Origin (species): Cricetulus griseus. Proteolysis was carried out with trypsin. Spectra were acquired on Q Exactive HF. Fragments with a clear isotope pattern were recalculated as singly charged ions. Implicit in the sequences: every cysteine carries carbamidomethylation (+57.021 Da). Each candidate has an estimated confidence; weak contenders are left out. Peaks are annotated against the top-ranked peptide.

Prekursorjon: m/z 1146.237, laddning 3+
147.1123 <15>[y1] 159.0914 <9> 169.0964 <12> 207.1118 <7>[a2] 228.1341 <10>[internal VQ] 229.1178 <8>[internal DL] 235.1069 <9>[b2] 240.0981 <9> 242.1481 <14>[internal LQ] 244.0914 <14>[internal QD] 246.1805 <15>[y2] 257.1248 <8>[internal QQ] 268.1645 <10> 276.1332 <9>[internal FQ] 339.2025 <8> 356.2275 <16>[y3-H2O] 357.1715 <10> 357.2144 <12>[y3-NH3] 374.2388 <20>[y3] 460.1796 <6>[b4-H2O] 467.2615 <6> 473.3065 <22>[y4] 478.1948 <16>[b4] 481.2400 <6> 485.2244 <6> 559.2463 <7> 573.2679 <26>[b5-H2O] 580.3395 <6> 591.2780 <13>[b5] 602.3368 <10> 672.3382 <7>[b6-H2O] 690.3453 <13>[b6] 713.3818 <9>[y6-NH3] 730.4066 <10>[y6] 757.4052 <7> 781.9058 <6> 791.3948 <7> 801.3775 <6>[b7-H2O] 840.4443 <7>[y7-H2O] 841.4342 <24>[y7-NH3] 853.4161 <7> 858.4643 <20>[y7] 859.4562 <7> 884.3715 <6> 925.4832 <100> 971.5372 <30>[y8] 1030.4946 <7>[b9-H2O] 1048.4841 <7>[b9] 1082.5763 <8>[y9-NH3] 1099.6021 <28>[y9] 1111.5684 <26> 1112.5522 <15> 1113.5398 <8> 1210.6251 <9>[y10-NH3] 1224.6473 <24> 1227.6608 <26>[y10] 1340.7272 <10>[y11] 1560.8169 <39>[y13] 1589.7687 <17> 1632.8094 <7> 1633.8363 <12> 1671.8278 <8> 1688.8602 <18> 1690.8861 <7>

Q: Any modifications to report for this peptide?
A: No modifications to list.

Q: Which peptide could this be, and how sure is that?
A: SFQDLVEQTAAQMDALQGYLQQIQQEVQVK (confidence 99%)

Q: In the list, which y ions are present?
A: y1, y2, y3, y4, y6, y7, y8, y9, y10, y11 and y13.

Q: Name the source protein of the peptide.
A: Actin cross-linking family 7 (Macf1, A0A9J7GP70), residues 3542 to 3571; the same sequence is also encoded elsewhere (other genes: 3).

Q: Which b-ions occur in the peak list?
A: b2, b4, b5, b6 and b9.